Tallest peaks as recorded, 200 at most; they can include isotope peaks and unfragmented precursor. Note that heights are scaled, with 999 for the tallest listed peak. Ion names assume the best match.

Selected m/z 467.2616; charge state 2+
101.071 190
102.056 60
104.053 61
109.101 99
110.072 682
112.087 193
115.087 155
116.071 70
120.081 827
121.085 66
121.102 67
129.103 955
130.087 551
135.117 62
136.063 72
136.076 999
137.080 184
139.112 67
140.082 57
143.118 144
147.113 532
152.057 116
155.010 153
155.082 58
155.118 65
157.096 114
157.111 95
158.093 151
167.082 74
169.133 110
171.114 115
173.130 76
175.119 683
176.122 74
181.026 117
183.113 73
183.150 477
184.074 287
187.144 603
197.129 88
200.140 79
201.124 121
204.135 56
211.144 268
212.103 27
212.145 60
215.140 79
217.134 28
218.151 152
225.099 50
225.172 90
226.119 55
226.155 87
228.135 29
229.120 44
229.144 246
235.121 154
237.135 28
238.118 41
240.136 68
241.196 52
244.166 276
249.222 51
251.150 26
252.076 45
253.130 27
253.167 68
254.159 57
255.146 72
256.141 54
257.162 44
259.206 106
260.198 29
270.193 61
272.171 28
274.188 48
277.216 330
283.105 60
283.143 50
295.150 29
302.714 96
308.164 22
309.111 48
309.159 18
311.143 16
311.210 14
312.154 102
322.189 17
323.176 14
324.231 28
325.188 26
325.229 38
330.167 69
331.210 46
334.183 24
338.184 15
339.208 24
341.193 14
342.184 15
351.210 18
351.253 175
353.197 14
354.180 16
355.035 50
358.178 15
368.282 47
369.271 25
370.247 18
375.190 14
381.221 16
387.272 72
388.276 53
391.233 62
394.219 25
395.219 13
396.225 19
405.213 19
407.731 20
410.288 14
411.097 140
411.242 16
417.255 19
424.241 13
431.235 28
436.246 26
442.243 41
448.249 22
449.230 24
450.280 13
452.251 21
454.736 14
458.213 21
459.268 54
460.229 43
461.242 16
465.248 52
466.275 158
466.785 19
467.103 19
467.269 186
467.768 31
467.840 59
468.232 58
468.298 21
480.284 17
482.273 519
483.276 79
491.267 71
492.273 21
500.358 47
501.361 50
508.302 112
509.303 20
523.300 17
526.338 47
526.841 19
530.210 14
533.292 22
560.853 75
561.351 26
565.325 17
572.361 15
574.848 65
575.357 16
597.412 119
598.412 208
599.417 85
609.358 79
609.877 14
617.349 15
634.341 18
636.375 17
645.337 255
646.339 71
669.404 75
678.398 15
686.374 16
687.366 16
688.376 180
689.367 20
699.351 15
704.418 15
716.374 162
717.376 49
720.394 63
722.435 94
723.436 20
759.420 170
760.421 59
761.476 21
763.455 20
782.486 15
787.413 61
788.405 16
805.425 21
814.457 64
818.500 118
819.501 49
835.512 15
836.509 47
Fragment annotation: 147.11 (y1) | 218.15 (y2) | 452.25 (y4) | 270.19 (b2) | 482.27 (b4) | 645.34 (b5) | 323.18 (b5++) | 716.37 (b6) | 787.41 (b7) | 129.10 (y1-H2O) | 130.09 (y1-NH3) | 200.14 (y2-H2O) | 201.12 (y2-NH3) | 253.17 (b2-NH3) | 465.25 (b4-NH3) | 699.35 (b6-NH3) | 688.38 (a6) | 759.42 (a7) | 112.09 (imm(R-NH3)) | 136.08 (imm(Y)) | 137.08 (imm(Y) isotope) | 483.28 (b4 isotope) | 646.34 (b5 isotope) | 717.38 (b6 isotope) | 760.42 (a7 isotope)
Proposed sequence: RLPDYAAK (99%)
Formula: C42H68N12O12 | Calculated mass: 932.5080 Da | Matched intensity: 30% | Backbone bonds with an ion: 5 of 7 | Source protein: Probable ATP-citrate synthase subunit 1 (B14D6.310, Q8X097) | Protein's organism: Neurospora crassa | Order taken from the database: R1-L2, P3-D4

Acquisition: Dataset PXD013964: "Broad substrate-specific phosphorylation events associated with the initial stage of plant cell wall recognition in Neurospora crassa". The sample is from Neurospora crassa. Sample details: strain: FGSC 2489; genotype: wild type; medium: Vogel's salts, pre-grown on 2% sucrose; treatment: glucomannodextrins; dose: 2 mM; time: 2 minute; extract: IMAC phosphopeptide enrichment. The peptides come from proteins digested with trypsin. For these measurements the instrument was Q Exactive.